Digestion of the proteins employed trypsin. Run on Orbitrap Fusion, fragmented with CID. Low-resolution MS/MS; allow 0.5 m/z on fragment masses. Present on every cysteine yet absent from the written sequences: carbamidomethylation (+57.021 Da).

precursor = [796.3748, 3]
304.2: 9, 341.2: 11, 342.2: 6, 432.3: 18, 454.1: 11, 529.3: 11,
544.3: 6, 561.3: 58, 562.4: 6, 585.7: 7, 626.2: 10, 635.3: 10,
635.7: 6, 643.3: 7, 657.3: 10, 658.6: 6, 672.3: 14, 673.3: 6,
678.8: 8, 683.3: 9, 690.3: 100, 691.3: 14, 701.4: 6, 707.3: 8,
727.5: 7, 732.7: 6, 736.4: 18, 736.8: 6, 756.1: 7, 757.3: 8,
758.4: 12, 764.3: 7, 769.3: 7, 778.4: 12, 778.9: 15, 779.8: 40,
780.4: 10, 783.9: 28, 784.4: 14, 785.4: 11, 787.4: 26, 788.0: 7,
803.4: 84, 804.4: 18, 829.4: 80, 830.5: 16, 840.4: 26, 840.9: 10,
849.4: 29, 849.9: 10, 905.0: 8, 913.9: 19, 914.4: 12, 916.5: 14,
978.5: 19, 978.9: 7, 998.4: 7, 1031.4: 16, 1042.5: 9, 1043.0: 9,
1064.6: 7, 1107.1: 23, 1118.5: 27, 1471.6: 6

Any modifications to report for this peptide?
No reportable modification.

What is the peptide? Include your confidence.
KAEQEATAPEDVSDIIEEQER, 0.99

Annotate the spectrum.
- y2, 304.2
- y3, 432.3
- y4, 561.3
- y4 13C, 562.4
- b11++, 585.7
- b12-H2O++, 626.2
- b12++, 635.3
- b6, 657.3
- y5-H2O, 672.3
- b13++, 678.8
- y5, 690.3
- y5 13C, 691.3
- b14-H2O++, 727.5
- b14++, 736.4
- b7, 758.4
- y13++, 779.8
- b15-H2O++, 783.9
- y6, 803.4
- y6 13C, 804.4
- b8, 829.4
- b8 13C, 830.5
- b16-H2O++, 840.4
- b16++, 849.4
- b17-H2O++, 905.0
- b17++, 913.9
- y7, 916.5
- b18++, 978.5
- y8, 1031.4
- b19++, 1042.5
- b20++, 1107.1
- y9, 1118.5
- b14, 1471.6

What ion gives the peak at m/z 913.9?
Assignment for m/z 913.9: b17++, i.e. the first 17 residues (KAEQEATAPEDVSDIIE), charge 2+.

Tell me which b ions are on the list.
b6, b7, b8, b11, b12, b13, b14, b16, b17, b18, b19 and b20.

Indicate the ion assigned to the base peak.
m/z 690.3 is assigned as y5, that is, the last 5 residues (EEQER), charge 1+.

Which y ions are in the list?
y2, y3, y4, y5, y6, y7, y8, y9 and y13.